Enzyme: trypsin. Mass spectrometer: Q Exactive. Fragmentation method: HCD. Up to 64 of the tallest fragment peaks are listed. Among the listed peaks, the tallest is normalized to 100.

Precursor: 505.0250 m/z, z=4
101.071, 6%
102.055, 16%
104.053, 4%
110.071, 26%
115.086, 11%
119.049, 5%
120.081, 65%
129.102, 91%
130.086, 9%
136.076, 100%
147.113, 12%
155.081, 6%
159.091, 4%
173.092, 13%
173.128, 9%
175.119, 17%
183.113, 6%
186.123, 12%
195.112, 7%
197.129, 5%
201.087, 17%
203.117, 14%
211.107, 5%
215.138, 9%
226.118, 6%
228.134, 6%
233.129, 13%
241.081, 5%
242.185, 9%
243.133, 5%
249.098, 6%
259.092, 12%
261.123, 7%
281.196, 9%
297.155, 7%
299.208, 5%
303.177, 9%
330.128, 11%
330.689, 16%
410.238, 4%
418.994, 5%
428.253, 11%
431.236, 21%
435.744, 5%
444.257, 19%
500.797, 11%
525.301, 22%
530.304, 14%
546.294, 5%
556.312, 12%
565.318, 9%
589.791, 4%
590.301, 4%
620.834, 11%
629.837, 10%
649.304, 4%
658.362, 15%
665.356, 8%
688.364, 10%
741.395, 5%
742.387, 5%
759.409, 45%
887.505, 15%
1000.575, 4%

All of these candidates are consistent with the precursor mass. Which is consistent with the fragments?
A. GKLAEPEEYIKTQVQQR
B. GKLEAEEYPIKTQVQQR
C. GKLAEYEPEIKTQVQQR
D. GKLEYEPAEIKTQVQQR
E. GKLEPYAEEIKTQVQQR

Best fit: E

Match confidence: 0.99
Fragment annotation: immonium Q 101.071, immonium E 102.055, immonium Y 136.076, int. AE-CO 173.092, y1 175.119, b2 186.123, int. AE 201.087, int. LE-CO 215.138, int. QV 228.134, int. PY-CO 233.129, int. EE-H2O 241.081, int. KL 242.185, int. LE 243.133, int. EE 259.092, int. PY 261.123, b3-H2O 281.196, b3 299.208, y2 303.177, int. AEE 330.128, b4-H2O 410.238, b4 428.253, y3 431.236, y7-NH3^2+ 435.744, y7^2+ 444.257, y8^2+ 500.797, b5 525.301, y4 530.304, y9-H2O^2+ 556.312, y9^2+ 565.318, b11-H2O^2+ 620.834, b11^2+ 629.837, y5 658.362, y11^2+ 665.356, b6 688.364, b7-H2O 741.395, b7 759.409, y7 887.505